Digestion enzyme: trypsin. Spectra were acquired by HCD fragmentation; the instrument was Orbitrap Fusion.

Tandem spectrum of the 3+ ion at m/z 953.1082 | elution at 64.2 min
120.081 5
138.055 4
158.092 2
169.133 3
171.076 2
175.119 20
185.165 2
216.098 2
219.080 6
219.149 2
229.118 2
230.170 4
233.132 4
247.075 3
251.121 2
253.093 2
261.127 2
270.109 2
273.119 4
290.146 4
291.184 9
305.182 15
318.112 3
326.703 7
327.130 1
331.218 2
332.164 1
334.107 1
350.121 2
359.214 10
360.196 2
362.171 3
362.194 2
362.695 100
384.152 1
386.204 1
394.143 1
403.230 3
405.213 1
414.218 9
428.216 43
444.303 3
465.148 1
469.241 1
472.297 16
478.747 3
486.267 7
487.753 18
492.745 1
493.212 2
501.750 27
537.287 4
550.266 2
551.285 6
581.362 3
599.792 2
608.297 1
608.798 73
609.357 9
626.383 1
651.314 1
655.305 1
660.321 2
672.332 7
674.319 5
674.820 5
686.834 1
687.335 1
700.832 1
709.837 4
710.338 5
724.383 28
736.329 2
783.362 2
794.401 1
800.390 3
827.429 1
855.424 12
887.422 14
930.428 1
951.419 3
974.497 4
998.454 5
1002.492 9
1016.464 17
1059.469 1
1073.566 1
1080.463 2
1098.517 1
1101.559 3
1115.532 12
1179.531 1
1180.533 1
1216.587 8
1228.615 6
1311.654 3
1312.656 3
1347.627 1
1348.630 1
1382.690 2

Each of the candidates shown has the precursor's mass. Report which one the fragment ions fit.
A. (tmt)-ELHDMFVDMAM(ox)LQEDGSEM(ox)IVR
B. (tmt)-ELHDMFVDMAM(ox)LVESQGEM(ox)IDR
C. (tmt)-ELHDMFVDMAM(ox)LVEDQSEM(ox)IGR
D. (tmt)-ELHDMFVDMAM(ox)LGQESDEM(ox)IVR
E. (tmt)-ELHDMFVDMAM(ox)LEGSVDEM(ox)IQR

Selected: B, (tmt)-ELHDMFVDMAM(ox)LVESQGEM(ox)IDR.

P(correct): 0.99
Annotated peaks: b4^2 362.695, b8^2 608.798, b5^2 428.216, b4 724.383, b6^2 501.750, y1 175.119, y9-CH4SO 1016.464, b2 472.297, b3^2 305.182, y8-CH4SO 887.422, y10-CH4SO 1115.532, b5 855.424, b1 359.214, b6 1002.492, b3 609.357, b8 1216.587, y6-CH4SO 672.332, y4-CH4SO 486.267, y11-CH4SO 1228.615, int(AM(ox)) 219.080, b7^2 551.285, imm(F) 120.081, b9^2 13C 674.820, b10^2 13C 710.338, b9^2 674.319, b10^2 709.837, y2-NH3 273.119, a6 974.497, whole tag 230.170, y2 290.146, int(M(ox)L-CO) 233.132, a3 581.362, int(DMA) 318.112, y7-CH4SO 800.390, b7 1101.559, int(FVD) 362.171, y3 403.230, a2 444.303, int(DM) 247.075, y8 951.419, b11^2 783.362, y9 1080.463, b8-H2O^2 599.792, y6 736.329, a1 331.218, y1-NH3 158.092, int(M(ox)L) 261.127, int(SQ) 216.098, int(HD) 253.093, int(DMFV) 493.212, int(VE) 229.118, y4 550.266, int(M(ox)LV) 360.196, int(MAM(ox)) 350.121, b9 13C 1348.630, y10 13C 1180.533, b10-H2O^2 700.832, int(DMF) 394.143, y10 1179.531, b9 1347.627, y3-NH3 386.204, int(DMAM(ox)) 465.148, b6-H2O^2 492.745, a5 827.429, a7 1073.566, int(AM(ox)L) 332.164, int(GEM(ox)) 334.107